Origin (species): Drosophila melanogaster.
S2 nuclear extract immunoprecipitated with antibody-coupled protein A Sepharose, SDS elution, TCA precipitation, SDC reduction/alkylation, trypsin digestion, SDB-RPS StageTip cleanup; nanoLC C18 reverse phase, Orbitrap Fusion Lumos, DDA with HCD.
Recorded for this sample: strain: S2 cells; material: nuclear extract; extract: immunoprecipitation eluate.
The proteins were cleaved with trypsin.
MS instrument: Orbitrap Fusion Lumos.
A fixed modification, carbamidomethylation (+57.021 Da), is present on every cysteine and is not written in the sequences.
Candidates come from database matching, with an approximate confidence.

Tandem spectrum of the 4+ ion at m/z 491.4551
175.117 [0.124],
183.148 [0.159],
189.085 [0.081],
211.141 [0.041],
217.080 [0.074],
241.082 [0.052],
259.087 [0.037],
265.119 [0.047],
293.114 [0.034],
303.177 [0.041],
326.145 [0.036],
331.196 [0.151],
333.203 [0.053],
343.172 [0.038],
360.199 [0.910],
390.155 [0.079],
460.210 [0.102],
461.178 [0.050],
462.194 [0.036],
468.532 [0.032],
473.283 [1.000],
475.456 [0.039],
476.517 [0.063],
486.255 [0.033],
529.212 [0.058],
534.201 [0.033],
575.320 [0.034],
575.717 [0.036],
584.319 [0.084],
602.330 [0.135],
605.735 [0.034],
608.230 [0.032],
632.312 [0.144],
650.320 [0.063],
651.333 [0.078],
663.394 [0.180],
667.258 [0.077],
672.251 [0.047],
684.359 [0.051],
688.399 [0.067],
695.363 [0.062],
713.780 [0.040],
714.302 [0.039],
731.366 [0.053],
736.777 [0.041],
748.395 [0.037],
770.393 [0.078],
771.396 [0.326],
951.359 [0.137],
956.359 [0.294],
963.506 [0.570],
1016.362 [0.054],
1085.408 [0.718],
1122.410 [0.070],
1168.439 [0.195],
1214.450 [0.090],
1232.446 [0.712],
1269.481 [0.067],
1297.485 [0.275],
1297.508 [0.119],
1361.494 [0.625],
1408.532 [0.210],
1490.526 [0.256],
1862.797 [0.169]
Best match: SEKDEHDDEM(ox)EELGQR - 0.99
PTMs: oxidation on M10 | Molecular formula: C76H119N23O36S | Calculated mass: 1961.7909 Da | Error: +0.2 ppm | Explained intensity: 61% | Cleavages seen: 10 of 15 | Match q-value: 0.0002 | From protein: Regulatory protein zeste (prod, Q7JNE1) | Species: Drosophila melanogaster
Annotated peaks:
- 175.117: y1+
- 303.177: y2+
- 360.199: y3+
- 473.283: y4+
- 602.330: y5+
- 731.366: y6+
- 217.080: b2+
- 460.210: b4+
- 956.359: b8+
- 1085.408: b9+
- 1232.446: b10+
- 1361.494: b11+
- 1490.526: b12+
- 343.172: y3-NH3+
- 584.319: y5-H2O+
- 534.201: b9-H2O++
- 1168.439: b10-CH4SO+
- 1214.450: b10-H2O+
- 1297.485: b11-CH4SO+
- 672.251: b11-H2O++
- 189.085: a2+
- 475.456: precursor-CH4SO++++